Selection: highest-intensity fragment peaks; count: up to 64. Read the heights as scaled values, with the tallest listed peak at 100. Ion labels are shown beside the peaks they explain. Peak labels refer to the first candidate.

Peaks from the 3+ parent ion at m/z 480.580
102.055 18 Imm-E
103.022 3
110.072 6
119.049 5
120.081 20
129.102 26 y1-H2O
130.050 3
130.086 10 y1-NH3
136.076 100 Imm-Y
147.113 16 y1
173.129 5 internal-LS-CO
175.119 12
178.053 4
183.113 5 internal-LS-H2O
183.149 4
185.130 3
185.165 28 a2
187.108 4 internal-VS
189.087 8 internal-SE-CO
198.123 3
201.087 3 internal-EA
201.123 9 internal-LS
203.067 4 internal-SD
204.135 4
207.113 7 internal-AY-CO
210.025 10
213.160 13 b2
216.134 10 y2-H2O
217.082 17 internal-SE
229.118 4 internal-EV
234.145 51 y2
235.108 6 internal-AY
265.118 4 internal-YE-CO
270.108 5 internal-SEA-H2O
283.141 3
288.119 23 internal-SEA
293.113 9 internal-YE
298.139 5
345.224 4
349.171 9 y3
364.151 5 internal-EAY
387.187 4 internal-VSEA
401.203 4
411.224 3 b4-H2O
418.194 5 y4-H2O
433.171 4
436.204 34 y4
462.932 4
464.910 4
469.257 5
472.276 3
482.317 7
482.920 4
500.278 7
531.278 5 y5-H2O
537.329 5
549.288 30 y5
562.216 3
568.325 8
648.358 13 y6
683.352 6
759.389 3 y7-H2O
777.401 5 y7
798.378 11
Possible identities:
* LVSEAYEVLSDSK, very high
PTMs: none
Monoisotopic mass: 1438.7191 Da
Intensity explained: 76%
Bonds covered: 8 of 12
Source protein: DnaJ homolog subfamily B member 8 (DNAJB8, Q8NHS0)
Location: 48-60
Species: Homo sapiens
Precursor neutral mass: 1438.718 Da

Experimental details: The sample comes from Homo sapiens. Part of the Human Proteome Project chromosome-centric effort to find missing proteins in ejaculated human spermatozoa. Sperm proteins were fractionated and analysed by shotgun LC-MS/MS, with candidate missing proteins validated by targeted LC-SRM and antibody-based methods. Sample details: material: ejaculated spermatozoa. Cleavage enzyme: trypsin. Spectra were acquired by HCD fragmentation.